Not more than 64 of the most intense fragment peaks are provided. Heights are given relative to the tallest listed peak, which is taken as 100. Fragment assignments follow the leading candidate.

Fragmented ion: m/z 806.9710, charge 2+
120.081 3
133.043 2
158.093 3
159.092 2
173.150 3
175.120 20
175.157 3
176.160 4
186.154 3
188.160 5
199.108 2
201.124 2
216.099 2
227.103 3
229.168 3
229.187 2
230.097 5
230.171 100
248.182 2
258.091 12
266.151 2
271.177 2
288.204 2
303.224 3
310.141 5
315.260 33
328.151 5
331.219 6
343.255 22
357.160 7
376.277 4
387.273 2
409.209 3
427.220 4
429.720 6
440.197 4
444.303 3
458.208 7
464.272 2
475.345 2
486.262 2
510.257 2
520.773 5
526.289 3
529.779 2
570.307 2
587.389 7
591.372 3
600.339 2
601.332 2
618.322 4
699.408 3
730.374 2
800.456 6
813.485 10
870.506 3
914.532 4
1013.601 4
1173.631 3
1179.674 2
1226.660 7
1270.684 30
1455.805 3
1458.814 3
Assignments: 175.120 y1, 288.204 y2, 387.273 y3, 587.389 y5, 813.485 y7, 914.532 y8, 1013.601 y9, 1173.631 y10, 1270.684 y11, 343.255 b1, 600.339 b3, 699.408 b4, 800.456 b5, 1226.660 b9, 158.093 y1-NH3, 271.177 y2-NH3, 315.260 a1, 310.141 internal-TPE-H2O, 328.151 internal-TPE, 357.160 internal-PC[Carbamidomethyl]V, 427.220 internal-VTPE, 458.208 internal-PC[Carbamidomethyl]VT, 526.289 internal-PETVV, 133.043 immonium C(cam), 230.171 tag ion
Hits:
#1 [TMT6plex]-IPC[Carbamidomethyl]VTPETVVIR - near certain
Modified residues: a TMT 6/10/11-plex tag on the N-terminus and carbamidomethylation on C3; Molecular formula: C69[13C]4H126N17[15N]O20S; Monoisotopic mass: 1611.9221 Da; Mass error: +3.3 ppm; Bonds covered: 9 of 11; Protein match: Ankyrin-1 (Ank1, Q02357); Neutral mass: 1611.927 Da

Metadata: Sample organism: Mus musculus. Digestion was done with trypsin. Acquired on Orbitrap Fusion Lumos.